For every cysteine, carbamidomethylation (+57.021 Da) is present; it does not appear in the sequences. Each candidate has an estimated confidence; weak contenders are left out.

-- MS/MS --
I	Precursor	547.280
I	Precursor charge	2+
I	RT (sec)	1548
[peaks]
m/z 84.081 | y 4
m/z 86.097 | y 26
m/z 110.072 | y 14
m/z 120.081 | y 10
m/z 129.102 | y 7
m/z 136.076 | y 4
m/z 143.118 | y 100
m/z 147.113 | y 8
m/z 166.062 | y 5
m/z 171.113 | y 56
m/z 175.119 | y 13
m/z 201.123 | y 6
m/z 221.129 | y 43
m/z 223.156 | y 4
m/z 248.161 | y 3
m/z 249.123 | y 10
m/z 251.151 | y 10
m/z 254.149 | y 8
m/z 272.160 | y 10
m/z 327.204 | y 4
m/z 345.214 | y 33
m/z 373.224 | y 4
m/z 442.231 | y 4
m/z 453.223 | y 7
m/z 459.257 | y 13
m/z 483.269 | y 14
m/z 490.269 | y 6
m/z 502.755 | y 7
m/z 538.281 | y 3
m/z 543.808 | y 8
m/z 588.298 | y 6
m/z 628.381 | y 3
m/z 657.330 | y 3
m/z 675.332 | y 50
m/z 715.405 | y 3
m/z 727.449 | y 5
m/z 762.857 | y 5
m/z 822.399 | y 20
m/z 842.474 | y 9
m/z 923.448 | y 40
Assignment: AVTFSENPTK
ID confidence: 99%
Intensity explained: 76%; Taxon: Frankia alni
Labelled peaks: K-NH3 immonium = 84.081, F immonium = 120.081, y1-H2O = 129.102, a2 = 143.118, y1 = 147.113, b2 = 171.113, internal VT = 201.123, internal TF-CO = 221.129, y2 = 248.161, internal TF = 249.123, b3-H2O = 254.149, b3 = 272.160, y3-H2O = 327.204, y3 = 345.214, y4-NH3 = 442.231, y8-H2O++ = 453.223, y4 = 459.257, y9-H2O++ = 502.755, y5 = 588.298, y6 = 675.332, y7 = 822.399, y8 = 923.448

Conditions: Taxon: Frankia alni ACN14a. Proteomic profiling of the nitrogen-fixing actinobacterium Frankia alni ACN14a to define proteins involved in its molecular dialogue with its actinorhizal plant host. Proteins briefly run into SDS-PAGE, excised as a single band, trypsin-digested; peptides analysed by nanoLC-MS/MS on a Q Exactive HF. Recorded for this sample: strain: ACN14a. The digestion used trypsin.